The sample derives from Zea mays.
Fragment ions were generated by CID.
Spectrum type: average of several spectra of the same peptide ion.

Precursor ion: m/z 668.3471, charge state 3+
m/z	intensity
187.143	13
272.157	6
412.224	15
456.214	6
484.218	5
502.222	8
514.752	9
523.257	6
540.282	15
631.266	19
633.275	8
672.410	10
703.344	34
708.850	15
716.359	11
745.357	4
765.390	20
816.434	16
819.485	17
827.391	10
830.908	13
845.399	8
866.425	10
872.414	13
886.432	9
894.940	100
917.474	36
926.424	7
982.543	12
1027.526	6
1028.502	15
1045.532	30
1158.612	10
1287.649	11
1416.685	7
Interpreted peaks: 412.224 -> y3, 540.282 -> y4, 703.344 -> y5, 816.434 -> y6, 917.474 -> y7, 1045.532 -> y8, 1158.612 -> y9, 1287.649 -> y10, 1416.685 -> y11, 708.850 -> y11²⁺, 765.390 -> y12²⁺, 830.908 -> y13²⁺, 866.425 -> y14²⁺, 894.940 -> y15²⁺, 272.157 -> b3, 716.359 -> b7, 845.399 -> b8, 1027.526 -> y8-H2O, 1028.502 -> y8-NH3, 514.752 -> y8-NH3²⁺, 886.432 -> y15-NH3²⁺, 456.214 -> b5-H2O, 827.391 -> b8-H2O, 187.143 -> a2
Call: TIGAMLEEIQTLYQQHK, high, 99%
Modified residues: none
Chemical formula: C88H143N23O28S
Calculated monoisotopic mass: 2002.0194 Da
Order not shown by the fragments: T1-I2, Q15-K17